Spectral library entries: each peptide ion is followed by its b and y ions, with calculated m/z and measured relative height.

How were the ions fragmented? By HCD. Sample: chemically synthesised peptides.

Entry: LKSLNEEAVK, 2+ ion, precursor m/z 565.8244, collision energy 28
147.113 109 y1
242.186 348 b2
246.181 22 y2
317.218 43 y3
329.218 43 b3
446.261 22 y4
509.282 391 y9++
575.304 22 y5
689.346 87 y6
802.430 87 y7
885.468 22 b8
889.463 999 y8
984.536 65 b9

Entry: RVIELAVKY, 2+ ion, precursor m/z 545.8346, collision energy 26
182.081 130 y1
310.176 270 y2
341.716 20 b6++
409.245 20 y3
455.298 20 b8++
498.303 30 b4
593.366 20 y5
611.388 50 b5
682.425 260 b6
781.493 999 b7
909.588 40 b8

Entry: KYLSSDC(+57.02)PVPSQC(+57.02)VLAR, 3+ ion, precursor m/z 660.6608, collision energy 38
175.119 70 y1
246.156 30 y2
292.166 10 b2
347.674 10 b6++
359.240 30 y3
405.250 70 b3
458.309 40 y4
465.745 70 y8++
492.282 20 b4
579.314 30 b5
618.339 80 y5
694.341 130 b6
746.398 60 y6
833.430 160 y7
854.371 330 b7
930.483 999 y8
1050.492 20 b9
1126.604 10 y10

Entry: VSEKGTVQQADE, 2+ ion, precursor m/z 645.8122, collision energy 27
148.060 480 y1
187.108 210 b2
263.087 999 y2
316.150 30 b3
334.124 340 y3
351.195 10 b7++
415.224 320 b8++
444.245 90 b4
462.183 340 y4
479.254 689 b9++
501.267 80 b5
514.772 290 b10++
552.762 30 y10++
590.242 270 y5
596.278 60 y11++
602.314 290 b6
689.310 60 y6
701.383 759 b7
829.441 789 b8
847.379 50 y8
957.500 539 b9
975.474 90 y9
1028.537 460 b10
1104.517 120 y10
1143.564 170 b11
1191.549 130 y11

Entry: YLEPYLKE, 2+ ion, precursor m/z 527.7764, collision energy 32
148.060 50 y1
276.155 579 y2
276.655 10 y4++
277.155 829 b2
325.181 80 y5++
389.239 340 y3
406.197 110 b3
503.250 90 b4
552.303 140 y4
649.356 999 y5
666.313 10 b5
778.398 360 y6
779.397 120 b6
891.482 150 y7

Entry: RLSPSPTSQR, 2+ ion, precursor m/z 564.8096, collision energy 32
175.119 999 y1
270.192 125 b2
294.659 16 y5++
303.178 62 y2
357.224 187 b3
370.208 78 b7++
386.701 78 y7++
390.210 78 y3
430.217 31 y8++
541.309 843 b5
588.310 203 y5
739.410 297 b7
772.395 500 y7
826.442 203 b8
859.427 453 y8
954.500 281 b9
972.511 500 y9